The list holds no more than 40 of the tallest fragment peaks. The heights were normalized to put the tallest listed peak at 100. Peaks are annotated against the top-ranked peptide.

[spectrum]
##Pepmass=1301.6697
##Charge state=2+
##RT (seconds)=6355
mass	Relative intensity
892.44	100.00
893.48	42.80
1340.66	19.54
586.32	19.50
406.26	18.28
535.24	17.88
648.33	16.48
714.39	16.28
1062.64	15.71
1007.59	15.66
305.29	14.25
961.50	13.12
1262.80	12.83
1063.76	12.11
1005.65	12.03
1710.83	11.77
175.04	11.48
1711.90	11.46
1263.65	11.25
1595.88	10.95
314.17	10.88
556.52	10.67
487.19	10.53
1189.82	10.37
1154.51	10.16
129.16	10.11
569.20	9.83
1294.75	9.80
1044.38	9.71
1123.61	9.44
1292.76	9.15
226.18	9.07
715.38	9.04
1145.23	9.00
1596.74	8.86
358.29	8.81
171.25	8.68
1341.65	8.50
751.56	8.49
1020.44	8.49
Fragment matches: 305.29 -> y3, 406.26 -> y4, 535.24 -> y5, 648.33 -> y6, 892.44 -> y8, 1005.65 -> y9, 1062.64 -> y10, 1262.80 -> y12, 1595.88 -> y15, 1145.23 -> y21++, 314.17 -> b3, 1007.59 -> b9, 1154.51 -> b10, 1340.66 -> b12, 714.39 -> b13++, 1710.83 -> b16, 129.16 -> y1-H2O, 171.25 -> a2, 1292.76 -> p-H2O++, 893.48 -> y8 iso1, 1263.65 -> y12 iso1, 1341.65 -> b12 iso1, 1596.74 -> y15 iso1, 1711.90 -> b16 iso1
Putative peptide: VVDYTTAKEFADSLGIPFLETSAK
Confidence: 99%
Modifications: none; Chemical formula: C119H184N26O39; Error: +1.3 ppm; Matched intensity: 71%; Cleavages seen: 12 of 23; Taxon: Homo sapiens; Precursor neutral mass: 2601.325 Da; Order taken from the database: V1-D3, Y4-E9, A11-D12, P17-F18, S22-K24

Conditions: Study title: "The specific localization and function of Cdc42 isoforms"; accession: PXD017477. In terms of species, the sample is from Homo sapiens. The study asks whether the two splice isoforms of CDC42, the ubiquitous (CDC42u) and the brain isoform (CDC42b), bind different partners. GFP-tagged constitutively active forms of each isoform, and a GFP-only control, were expressed in HEK cells and pulled down with GFP-Trap beads. Co-precipitated proteins were identified by LC-MS/MS with 4 replicates per condition. Sample conditions: strain: HEK; material: cell lysate; extract: GFP-Trap immunoprecipitation, on-bead trypsin/LysC digest; time: 2 days after transfection. The sample was digested using trypsin. The instrument was Orbitrap Fusion, and the fragmentation method was HCD. MS2 resolution: low (0.5 m/z tolerance).